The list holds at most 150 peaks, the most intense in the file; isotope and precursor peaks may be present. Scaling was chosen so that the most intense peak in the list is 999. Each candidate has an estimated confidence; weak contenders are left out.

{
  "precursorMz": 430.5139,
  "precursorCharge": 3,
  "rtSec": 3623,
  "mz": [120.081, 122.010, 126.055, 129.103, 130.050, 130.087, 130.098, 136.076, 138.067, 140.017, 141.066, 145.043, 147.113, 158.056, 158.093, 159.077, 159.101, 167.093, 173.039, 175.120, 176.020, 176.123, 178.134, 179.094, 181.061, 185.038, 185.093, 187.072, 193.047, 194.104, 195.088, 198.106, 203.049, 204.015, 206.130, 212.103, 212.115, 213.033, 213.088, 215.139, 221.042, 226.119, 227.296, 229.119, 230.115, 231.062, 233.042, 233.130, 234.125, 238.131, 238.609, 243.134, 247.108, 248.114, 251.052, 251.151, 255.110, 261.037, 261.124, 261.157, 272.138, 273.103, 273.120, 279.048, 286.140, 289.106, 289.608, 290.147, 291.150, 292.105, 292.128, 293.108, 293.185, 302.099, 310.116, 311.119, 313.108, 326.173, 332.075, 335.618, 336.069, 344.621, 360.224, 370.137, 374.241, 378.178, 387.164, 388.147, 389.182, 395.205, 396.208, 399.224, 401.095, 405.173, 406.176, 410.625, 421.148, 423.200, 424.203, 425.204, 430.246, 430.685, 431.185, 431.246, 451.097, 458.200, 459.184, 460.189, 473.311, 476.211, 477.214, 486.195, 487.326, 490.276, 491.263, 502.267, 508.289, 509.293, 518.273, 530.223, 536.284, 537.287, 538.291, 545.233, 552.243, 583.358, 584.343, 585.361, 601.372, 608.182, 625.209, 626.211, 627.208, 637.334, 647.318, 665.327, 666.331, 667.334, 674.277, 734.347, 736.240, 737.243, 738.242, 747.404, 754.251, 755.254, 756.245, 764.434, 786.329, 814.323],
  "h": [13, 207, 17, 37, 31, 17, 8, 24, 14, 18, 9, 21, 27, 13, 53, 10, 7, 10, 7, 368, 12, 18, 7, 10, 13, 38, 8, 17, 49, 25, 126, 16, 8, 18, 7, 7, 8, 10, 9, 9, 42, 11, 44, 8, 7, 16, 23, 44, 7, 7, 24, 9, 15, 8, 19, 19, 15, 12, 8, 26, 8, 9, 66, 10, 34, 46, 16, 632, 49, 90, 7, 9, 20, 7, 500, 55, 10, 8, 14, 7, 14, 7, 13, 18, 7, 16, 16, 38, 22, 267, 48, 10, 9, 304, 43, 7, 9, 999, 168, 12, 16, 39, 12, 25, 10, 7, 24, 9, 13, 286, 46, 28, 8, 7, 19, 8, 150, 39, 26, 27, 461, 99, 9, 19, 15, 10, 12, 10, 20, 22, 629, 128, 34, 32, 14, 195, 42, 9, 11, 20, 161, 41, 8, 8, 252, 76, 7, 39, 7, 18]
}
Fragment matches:
158.093 → y1-NH3
159.077 → internal AD-CO
167.093 → a2
175.120 → y1
176.123 → y1 M+1
187.072 → internal AD
193.047 → internal C(mmts)A-CO
195.088 → b2
212.103 → b4^2+
215.139 → internal LE-CO
221.042 → internal C(mmts)A
229.119 → internal DL
231.062 → internal DD
238.609 → y4^2+
243.134 → internal LE
251.052 → internal EC(mmts)-CO
261.037 → internal EC(mmts)-H2O
272.138 → y2-H2O
273.120 → y2-NH3
279.048 → internal EC(mmts)
286.140 → internal GDL
290.147 → y2
291.150 → y2 M+1
292.105 → b3-H2O
293.108 → b3-H2O M+1
302.099 → internal ADD
310.116 → b3
311.119 → b3 M+1
313.108 → y5^2+
336.069 → internal C(mmts)AD
387.164 → y3-H2O
388.147 → y3-NH3
395.205 → a4
396.208 → a4 M+1
399.224 → internal GDLL
405.173 → y3
406.176 → y3 M+1
423.200 → b4
424.203 → b4 M+1
425.204 → b4 M+2
451.097 → internal C(mmts)ADD
458.200 → y4-H2O
459.184 → y4-NH3
460.189 → y4-NH3 M+1
476.211 → y4
477.214 → y4 M+1
508.289 → a5
509.293 → a5 M+1
518.273 → b5-H2O
536.284 → b5
537.287 → b5 M+1
538.291 → b5 M+2
608.182 → y5-NH3
625.209 → y5
626.211 → y5 M+1
637.334 → a6
647.318 → b6-H2O
665.327 → b6
666.331 → b6 M+1
667.334 → b6 M+2
736.240 → y6-H2O
737.243 → y6-H2O M+1
738.242 → y6-H2O M+2
754.251 → y6
755.254 → y6 M+1
786.329 → a7
814.323 → b7
ID: HGDLLEC(mmts)ADDR [very strong, 99%]
Elemental formula: C50H80N16O20S2; Theoretical neutral mass: 1288.5176 Da; Error: +1.7 ppm; Bond coverage: 9 of 10; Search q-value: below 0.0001

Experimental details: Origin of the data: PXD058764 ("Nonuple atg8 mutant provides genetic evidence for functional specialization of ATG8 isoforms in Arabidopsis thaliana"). Taxon: Arabidopsis thaliana. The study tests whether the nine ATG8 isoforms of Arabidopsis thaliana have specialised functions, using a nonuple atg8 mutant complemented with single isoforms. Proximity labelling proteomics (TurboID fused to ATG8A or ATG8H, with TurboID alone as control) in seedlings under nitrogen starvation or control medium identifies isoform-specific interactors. The protease used was trypsin. The mass spectrometer used was Orbitrap Exploris 480, with HCD as the fragmentation method.